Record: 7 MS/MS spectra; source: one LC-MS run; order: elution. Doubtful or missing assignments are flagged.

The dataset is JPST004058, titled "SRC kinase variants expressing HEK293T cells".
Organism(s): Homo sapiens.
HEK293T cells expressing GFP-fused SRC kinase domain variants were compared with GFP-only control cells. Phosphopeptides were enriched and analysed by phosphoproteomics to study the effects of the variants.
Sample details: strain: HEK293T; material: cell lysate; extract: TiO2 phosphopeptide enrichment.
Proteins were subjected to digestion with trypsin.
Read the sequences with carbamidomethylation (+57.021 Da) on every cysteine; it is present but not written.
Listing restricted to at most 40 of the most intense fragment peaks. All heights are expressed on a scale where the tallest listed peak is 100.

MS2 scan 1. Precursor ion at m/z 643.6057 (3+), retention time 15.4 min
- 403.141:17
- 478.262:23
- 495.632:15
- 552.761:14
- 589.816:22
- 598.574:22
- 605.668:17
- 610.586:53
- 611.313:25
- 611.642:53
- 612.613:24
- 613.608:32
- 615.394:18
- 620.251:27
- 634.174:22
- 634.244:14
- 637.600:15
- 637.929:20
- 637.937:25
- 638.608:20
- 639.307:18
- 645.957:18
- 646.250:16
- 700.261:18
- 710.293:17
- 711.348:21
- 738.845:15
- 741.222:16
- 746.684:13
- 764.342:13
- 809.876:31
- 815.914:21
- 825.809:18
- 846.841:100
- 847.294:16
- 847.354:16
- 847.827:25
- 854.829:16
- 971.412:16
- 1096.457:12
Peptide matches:
#1 VHSGEKPY[+79.9663]ECQLCGGK, 90%
Explained peaks: 610.586 y_15(3+), 634.244 b_10(2+), 637.600 parent-H2O(3+), 637.929 parent-NH3(3+), 637.937 parent-H2O(3+) isotope, 646.250 y_10(2+), 710.293 y_11(2+), 846.841 y_14(2+), 854.829 b_14-NH3(2+)

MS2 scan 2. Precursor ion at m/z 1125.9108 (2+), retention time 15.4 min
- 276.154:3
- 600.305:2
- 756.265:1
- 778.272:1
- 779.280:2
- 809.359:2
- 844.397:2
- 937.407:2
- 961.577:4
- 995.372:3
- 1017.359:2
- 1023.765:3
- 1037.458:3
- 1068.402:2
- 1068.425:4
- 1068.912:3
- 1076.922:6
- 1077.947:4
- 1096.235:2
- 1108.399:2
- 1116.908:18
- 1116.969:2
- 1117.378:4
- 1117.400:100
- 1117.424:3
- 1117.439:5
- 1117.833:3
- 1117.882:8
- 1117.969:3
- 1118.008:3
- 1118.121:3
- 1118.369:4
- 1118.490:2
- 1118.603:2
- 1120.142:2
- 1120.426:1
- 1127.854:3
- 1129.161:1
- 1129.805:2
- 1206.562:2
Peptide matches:
#1 QVTRDY[+79.9663]DEEEQGY[+79.9663]DSEK, 30%
#2 QVTRDYDEEEQGY[+79.9663]DS[+79.9663]EK, 25%
Localization is not certain.
Explained peaks (first sequence): 276.154 y_2, 600.305 b_5, 778.272 y_6, 1017.359 y_8-H2O, 1076.922 parent-H3PO4(2+), 1116.908 parent-H2O(2+), 1117.400 parent-NH3(2+)

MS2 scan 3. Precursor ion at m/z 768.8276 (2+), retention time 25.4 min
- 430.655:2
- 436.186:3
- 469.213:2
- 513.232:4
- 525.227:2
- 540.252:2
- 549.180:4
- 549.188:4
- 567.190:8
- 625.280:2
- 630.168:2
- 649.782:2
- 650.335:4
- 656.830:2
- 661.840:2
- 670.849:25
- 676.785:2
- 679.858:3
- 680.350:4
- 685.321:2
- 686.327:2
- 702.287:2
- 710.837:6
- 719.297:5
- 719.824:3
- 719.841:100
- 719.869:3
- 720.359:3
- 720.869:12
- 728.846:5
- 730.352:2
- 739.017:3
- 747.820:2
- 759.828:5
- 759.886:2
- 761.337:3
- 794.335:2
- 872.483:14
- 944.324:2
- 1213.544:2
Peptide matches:
#1 S[+79.9663]RSSS[+79.9663]PVTELASR, 70%
#2 S[+79.9663]RSS[+79.9663]SPVTELASR, 5%
#3 S[+79.9663]RS[+79.9663]SSPVTELASR, 5%
Localization is not certain.
Explained peaks (first sequence): 567.190 b_5-H3PO4, 685.321 y_12(2+), 719.841 parent-H3PO4(2+), 759.828 parent-H2O(2+), 872.483 y_8, 944.324 b_8-H2O, 1213.544 y_11

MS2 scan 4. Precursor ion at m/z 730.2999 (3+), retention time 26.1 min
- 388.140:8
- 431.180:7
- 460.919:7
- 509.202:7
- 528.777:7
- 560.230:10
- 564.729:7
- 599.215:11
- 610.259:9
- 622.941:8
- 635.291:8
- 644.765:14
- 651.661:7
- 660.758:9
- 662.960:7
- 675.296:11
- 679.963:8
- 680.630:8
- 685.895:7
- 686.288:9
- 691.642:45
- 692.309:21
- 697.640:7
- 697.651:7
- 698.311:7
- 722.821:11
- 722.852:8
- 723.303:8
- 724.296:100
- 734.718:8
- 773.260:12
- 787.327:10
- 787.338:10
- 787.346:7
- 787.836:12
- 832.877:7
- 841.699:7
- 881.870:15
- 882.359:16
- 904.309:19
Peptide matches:
#1 QPSDGMERPSSLMDSS[+79.9663]QEK, 45%
#2 QPSDGMERPSSLMDS[+79.9663]SQEK, 40%
Localization is not certain.
Explained peaks (first sequence): 509.202 y_8(2+), 599.215 b_6-NH3, 644.765 y_11(2+), 675.296 y_6-H3PO4, 697.640 parent-H3PO4(3+), 722.821 y_12(2+), 724.296 parent-H2O(3+), 773.260 y_6, 787.327 y_13(2+), 904.309 y_7

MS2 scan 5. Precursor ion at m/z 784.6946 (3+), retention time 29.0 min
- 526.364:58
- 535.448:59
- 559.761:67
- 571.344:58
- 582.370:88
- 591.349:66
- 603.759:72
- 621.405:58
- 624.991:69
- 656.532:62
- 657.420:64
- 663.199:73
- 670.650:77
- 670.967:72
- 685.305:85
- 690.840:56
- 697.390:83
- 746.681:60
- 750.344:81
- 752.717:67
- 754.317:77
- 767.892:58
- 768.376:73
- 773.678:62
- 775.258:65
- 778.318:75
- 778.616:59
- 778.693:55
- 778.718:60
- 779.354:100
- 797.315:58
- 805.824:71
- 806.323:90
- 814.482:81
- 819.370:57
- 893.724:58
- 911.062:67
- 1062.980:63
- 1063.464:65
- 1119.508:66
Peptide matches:
#1 NIDDGTSDRPY[+79.9663]SHALVAGIDR, 55%
Explained peaks: 746.681 y_20(3+), 767.892 y_13(2+), 778.693 parent-H2O(3+), 814.482 y_8, 1062.980 y_19(2+), 1119.508 y_20(2+)

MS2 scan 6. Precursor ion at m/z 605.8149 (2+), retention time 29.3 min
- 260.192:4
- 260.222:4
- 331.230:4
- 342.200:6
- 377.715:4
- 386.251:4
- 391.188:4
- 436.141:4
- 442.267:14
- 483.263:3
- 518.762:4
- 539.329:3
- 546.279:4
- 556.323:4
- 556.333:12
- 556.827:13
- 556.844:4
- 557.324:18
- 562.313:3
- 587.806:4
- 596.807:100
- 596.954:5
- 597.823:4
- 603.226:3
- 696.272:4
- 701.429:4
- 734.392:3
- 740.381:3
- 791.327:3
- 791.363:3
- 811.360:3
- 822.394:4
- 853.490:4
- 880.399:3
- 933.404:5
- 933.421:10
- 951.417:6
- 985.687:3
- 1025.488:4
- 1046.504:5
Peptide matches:
#1 ERS[+79.9663]GVSLAALK, 60%
#2 ERSGVS[+79.9663]LAALK, 30%
Localization is not certain.
Explained peaks (first sequence): 260.192 y_2, 331.230 y_3, 556.827 parent-H3PO4(2+), 557.324 parent-H3PO4(2+) isotope, 596.807 parent-H2O(2+), 696.272 b_6, 791.327 b_7-H2O, 880.399 b_8, 933.421 b_9-H2O, 951.417 b_9, 1046.504 b_10-H2O

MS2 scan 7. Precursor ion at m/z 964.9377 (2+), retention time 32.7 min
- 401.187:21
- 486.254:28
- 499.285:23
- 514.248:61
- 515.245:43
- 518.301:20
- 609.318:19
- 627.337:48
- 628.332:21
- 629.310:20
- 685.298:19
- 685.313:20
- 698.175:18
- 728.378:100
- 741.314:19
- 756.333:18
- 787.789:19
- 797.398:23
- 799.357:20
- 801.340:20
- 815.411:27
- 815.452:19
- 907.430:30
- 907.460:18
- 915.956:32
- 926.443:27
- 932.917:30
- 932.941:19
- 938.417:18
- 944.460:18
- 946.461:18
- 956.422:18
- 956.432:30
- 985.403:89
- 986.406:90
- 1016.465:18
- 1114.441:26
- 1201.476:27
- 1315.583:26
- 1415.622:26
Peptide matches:
#1 EVDGLLTSEPM[+15.9949]GSPVSS[+79.9663]K, 40%
#2 EVDGLLTSEPM[+15.9949]GSPVS[+79.9663]SK, 40%
#3 EVDGLLTSEPM[+15.9949]GS[+79.9663]PVSSK, 15%
Localization is not certain.
Explained peaks (first sequence): 486.254 a_5, 499.285 y_5-H3PO4, 514.248 b_5, 609.318 b_6-H2O, 627.337 b_6, 728.378 b_7, 741.314 y_7, 756.333 y_14-NH3(2+), 797.398 b_8-H2O, 815.411 b_8, 926.443 b_9-H2O, 944.460 b_9, 956.422 parent-NH3(2+), 985.403 y_9, 986.406 y_9 isotope, 1016.465 y_10-H3PO4, 1114.441 y_10, 1201.476 y_11, 1415.622 y_13